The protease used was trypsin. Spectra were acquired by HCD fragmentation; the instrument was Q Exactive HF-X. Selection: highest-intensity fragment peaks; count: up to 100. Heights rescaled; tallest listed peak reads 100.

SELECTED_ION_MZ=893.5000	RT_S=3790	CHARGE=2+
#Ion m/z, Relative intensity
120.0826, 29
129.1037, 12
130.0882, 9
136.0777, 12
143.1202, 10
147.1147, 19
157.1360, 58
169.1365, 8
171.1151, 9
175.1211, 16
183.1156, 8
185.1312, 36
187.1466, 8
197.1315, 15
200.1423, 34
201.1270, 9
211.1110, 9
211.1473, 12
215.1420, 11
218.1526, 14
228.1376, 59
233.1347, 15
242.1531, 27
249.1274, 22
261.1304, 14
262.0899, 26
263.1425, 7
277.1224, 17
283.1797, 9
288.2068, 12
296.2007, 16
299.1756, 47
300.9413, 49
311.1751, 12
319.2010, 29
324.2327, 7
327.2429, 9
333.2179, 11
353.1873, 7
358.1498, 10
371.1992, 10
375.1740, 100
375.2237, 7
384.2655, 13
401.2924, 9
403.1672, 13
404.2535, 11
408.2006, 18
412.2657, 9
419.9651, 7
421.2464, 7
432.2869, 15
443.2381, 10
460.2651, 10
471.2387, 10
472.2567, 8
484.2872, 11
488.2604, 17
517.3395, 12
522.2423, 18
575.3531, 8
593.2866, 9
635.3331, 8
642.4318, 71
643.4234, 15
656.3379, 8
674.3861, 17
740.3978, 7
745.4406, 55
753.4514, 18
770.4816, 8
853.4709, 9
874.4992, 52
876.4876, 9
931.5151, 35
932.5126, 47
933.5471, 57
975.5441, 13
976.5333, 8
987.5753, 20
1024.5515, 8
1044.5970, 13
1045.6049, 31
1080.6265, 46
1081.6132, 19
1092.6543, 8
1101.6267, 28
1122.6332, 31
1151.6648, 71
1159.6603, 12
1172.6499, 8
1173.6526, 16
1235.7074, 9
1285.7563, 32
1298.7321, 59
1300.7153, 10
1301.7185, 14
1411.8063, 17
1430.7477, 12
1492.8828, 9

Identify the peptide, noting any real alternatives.
INM(ox)LFAFYQPLLTAK
Match confidence: firm, 99%

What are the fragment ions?
147.1147 y1, 218.1526 y2, 319.2010 y3, 432.2869 y4, 642.4318 y6, 770.4816 y7, 933.5471 y8, 1080.6265 y9, 1151.6648 y10, 1298.7321 y11, 1411.8063 y12, 228.1376 b2, 375.1740 b3, 488.2604 b4, 635.3331 b5, 129.1037 y1-18, 130.0882 y1-17, 201.1270 y2-17, 753.4514 y7-17, 211.1110 b2-17, 311.1751 b3-64, 358.1498 b3-17, 471.2387 b4-17, 200.1423 a2, 460.2651 a4, 324.2327 int. PLL, 408.2006 int. M(ox)LF, 522.2423 int. NM(ox)LF, 120.0826 imm(F), 136.0777 imm(Y)

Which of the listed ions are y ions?
y1, y2, y3, y4, y6, y7, y8, y9, y10, y11 and y12.

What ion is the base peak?
m/z: 375.1740 | Ion: b3 | Description: the first 3 residues (INM), charge 1+

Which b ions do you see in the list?
b2, b3, b4 and b5.